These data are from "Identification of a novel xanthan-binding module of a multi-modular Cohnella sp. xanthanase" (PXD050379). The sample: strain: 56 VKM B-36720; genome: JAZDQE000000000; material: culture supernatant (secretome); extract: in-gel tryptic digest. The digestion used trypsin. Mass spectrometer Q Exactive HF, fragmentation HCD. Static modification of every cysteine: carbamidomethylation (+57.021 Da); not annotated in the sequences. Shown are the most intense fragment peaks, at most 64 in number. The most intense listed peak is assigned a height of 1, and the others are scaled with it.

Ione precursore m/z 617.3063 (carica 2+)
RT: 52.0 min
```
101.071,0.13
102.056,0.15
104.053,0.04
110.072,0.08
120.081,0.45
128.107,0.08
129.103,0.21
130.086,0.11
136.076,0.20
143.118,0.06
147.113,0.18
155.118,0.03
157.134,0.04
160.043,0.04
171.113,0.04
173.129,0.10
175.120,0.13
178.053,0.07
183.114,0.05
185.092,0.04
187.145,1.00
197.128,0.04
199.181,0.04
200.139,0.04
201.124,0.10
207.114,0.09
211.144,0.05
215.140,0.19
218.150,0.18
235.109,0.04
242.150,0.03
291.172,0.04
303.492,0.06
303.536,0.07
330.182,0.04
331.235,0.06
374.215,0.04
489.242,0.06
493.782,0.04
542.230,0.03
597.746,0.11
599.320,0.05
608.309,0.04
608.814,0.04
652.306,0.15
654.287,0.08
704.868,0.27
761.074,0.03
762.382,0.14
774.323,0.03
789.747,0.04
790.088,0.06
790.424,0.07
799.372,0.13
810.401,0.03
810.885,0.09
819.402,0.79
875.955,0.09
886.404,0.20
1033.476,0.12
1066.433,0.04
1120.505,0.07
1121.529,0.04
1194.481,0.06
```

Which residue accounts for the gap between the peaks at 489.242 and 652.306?
The gap amounts to 163.064; the matching residue is tyrosine (Y) at residue mass 163.063.

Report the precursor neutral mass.
1232.598 Da [(m/z − 1.00728) × 2].

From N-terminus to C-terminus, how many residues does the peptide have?
The peptide has 10 residues.

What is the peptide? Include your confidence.
1. LSFSFYDQAR - 0.90

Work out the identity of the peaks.
- 175.120: y1
- 374.215: y3
- 489.242: y4
- 652.306: y5
- 799.372: y6
- 886.404: y7
- 1033.476: y8
- 1120.505: y9
- 201.124: b2
- 183.114: b2-H2O
- 330.182: b3-H2O
- 173.129: a2
- 101.071: imm. Q
- 120.081: imm. F
- 136.076: imm. Y

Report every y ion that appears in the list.
y1, y3, y4, y5, y6, y7, y8 and y9.

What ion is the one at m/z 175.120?
The peak at m/z 175.120 is the ion y1, which here means the last residue (R), charge 1+.

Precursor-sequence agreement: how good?
The computed m/z is 617.2986; the error is therefore +12.5 ppm.

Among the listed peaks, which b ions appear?
b2.